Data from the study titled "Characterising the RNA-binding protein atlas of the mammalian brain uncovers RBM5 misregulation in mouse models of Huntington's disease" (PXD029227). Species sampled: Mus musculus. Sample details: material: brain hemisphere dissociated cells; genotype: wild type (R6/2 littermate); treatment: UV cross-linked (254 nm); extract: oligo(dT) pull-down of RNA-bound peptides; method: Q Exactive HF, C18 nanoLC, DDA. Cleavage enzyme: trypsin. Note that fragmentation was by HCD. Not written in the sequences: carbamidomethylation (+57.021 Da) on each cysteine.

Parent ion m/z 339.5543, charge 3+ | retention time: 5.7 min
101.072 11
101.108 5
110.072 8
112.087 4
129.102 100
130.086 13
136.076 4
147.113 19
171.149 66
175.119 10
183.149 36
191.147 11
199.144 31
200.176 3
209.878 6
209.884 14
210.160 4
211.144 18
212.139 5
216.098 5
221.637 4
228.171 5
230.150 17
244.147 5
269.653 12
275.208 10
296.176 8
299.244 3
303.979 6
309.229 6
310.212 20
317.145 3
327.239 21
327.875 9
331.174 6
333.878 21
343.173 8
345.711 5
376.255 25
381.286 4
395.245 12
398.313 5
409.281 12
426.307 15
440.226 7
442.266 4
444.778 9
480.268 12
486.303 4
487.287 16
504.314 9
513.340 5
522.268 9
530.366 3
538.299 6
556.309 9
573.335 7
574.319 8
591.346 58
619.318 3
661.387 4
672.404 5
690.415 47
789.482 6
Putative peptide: KVVVSQTKK
Est. probability: 99%
Calculated monoisotopic mass: 1015.6390 Da
Error: +2.1 ppm
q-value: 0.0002
Protein: Nucleolin (Ncl, P09405)
Position in protein: 63-71
Measured neutral mass: 1015.641 Da
Residues whose order the peaks leave open: none
Peaks accounted for:
101.072 11 imm Q
101.108 5 a1
110.072 8 n/a
112.087 4 n/a
129.102 100 y1-18
130.086 13 y1-17
136.076 4 n/a
147.113 19 y1
171.149 66 internal VV-28
175.119 10 n/a
183.149 36 n/a
191.147 11 n/a
199.144 31 internal VV
200.176 3 a2
209.878 6 n/a
209.884 14 n/a
210.160 4 b2-18
211.144 18 b2-17
212.139 5 internal TK-18
216.098 5 internal SQ
221.637 4 n/a
228.171 5 b2
230.150 17 internal TK
244.147 5 y4-17^2
269.653 12 n/a
275.208 10 y2
296.176 8 y5^2
299.244 3 a3
303.979 6 n/a
309.229 6 b3-18
310.212 20 b3-17
317.145 3 internal SQT
327.239 21 b3
327.875 9 n/a
331.174 6 n/a
333.878 21 precursor-17^3
343.173 8 n/a
345.711 5 y6^2
376.255 25 y3
381.286 4 n/a
395.245 12 y7^2
398.313 5 a4
409.281 12 b4-17
426.307 15 b4
440.226 7 n/a
442.266 4 n/a
444.778 9 y8^2
480.268 12 n/a
486.303 4 y4-18
487.287 16 y4-17
504.314 9 y4
513.340 5 b5
522.268 9 n/a
530.366 3 n/a
538.299 6 n/a
556.309 9 n/a
573.335 7 y5-18
574.319 8 y5-17
591.346 58 y5
619.318 3 n/a
661.387 4 n/a
672.404 5 y6-18
690.415 47 y6
789.482 6 y7